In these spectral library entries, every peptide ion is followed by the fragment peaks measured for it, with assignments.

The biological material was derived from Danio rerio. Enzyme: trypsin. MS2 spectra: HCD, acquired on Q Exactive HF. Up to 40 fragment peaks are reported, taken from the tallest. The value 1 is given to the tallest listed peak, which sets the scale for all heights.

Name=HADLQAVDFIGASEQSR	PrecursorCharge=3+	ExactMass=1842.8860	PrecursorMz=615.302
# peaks
* 1109.527: 0.09 (y10)
* 997.476: 0.28 (b9)
* 994.498: 0.05 (y9)
* 969.473: 0.05
* 919.489: 0.05
* 870.865: 0.07
* 850.407: 0.45 (b8)
* 847.429: 0.16 (y8)
* 809.330: 0.26
* 795.360: 0.05
* 751.819: 0.06
* 736.367: 0.05
* 734.344: 1.00 (y7)
* 716.335: 0.04 (y7-H2O)
* 677.322: 0.13 (y6)
* 647.374: 0.05
* 636.312: 0.28 (b6)
* 606.286: 0.17 (y5)
* 566.274: 0.04
* 565.278: 0.15 (b5)
* 519.253: 0.05 (y4)
* 437.218: 0.04 (b4)
* 433.244: 0.07
* 390.211: 0.04 (y3)
* 368.195: 0.05 (b7²⁺)
* 318.659: 0.08 (b6²⁺)
* 286.141: 0.05 (int AVD)
* 283.141: 0.04 (b5²⁺)
* 233.166: 0.04
* 228.136: 0.04
* 215.103: 0.05 (int VD)
* 204.135: 0.06
* 200.140: 0.11
* 183.113: 0.05
* 175.120: 0.06 (y1)
* 147.113: 0.06
* 136.077: 0.06
* 129.103: 0.09
* 120.081: 0.51 (imm(F))
* 110.072: 0.09 (imm(H))
//
Confidence: confident